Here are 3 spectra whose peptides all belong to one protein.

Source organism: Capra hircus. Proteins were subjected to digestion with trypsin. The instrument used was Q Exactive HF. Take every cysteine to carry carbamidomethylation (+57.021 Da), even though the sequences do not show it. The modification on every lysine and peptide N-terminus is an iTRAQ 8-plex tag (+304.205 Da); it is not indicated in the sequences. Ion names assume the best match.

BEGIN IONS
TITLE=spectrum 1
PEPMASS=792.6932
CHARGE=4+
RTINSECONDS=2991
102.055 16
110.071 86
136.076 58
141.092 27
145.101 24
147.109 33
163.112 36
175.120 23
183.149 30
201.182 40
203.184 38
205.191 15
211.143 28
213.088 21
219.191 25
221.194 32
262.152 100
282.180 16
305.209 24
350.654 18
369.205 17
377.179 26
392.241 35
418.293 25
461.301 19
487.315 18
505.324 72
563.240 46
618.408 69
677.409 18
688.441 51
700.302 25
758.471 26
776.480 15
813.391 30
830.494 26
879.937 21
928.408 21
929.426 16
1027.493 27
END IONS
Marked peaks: 102.055: imm(E); 110.071: imm(H); 175.120: y1; 183.149: internal IP-CO; 211.143: internal IP; 213.088: internal PD; 262.152: y2; 282.180: internal PLA; 350.654: y6++; 377.179: y3; 392.241: b1; 487.315: b2-H2O; 505.324: b2; 563.240: y5; 618.408: b3; 688.441: b7++; 700.302: y6; 758.471: internal PDIK; 813.391: y7; 830.494: b5; 928.408: y8; 1027.493: y9
Candidate peptides:
1. SLIPDIKPLAGQEAVVDLHADDSR | 99%

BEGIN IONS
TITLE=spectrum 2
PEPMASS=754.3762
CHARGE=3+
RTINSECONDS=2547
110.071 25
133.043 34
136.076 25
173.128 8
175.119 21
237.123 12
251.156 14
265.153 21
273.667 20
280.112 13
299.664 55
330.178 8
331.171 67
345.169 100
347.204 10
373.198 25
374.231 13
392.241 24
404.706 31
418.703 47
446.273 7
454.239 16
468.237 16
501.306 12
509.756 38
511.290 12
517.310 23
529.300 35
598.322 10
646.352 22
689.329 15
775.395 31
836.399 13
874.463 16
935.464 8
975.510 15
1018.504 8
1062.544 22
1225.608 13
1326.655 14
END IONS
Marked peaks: 110.071: imm(H); 133.043: imm(C(cam)); 136.076: imm(Y); 175.119: y1; 265.153: b2++; 330.178: y3-NH3; 345.169: b3++; 347.204: y3; 392.241: b1; 418.703: b4++; 446.273: y4; 468.237: b5++; 501.306: a2; 509.756: b6-H2O++; 511.290: b2-H2O; 517.310: y5; 529.300: b2; 646.352: y6; 689.329: b3; 775.395: y7; 836.399: b4; 874.463: y8; 935.464: b5; 975.510: y9; 1018.504: b6-H2O; 1062.544: y10; 1225.608: y11; 1326.655: y12
Candidate peptides:
1. SHCFVTYSTVEEAVATR | 99%

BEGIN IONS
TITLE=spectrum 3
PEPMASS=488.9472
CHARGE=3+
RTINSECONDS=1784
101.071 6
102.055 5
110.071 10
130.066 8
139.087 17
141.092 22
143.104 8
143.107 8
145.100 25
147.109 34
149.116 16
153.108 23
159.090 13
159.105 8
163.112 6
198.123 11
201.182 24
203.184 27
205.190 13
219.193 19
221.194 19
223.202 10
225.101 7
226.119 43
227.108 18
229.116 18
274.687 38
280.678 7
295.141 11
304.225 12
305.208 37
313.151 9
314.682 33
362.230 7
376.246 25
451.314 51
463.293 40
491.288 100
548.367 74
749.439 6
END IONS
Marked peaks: 101.071: imm(Q); 159.090: imm(W); 274.687: y2++; 305.208: intact tag; 451.314: y1; 463.293: a1; 491.288: b1; 548.367: y2; 749.439: y4
Candidate peptides:
1. WPQSNPK | 95%

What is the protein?
Apoptotic chromatin condensation inducer in the nucleus (ACIN1, A0A8C2R156).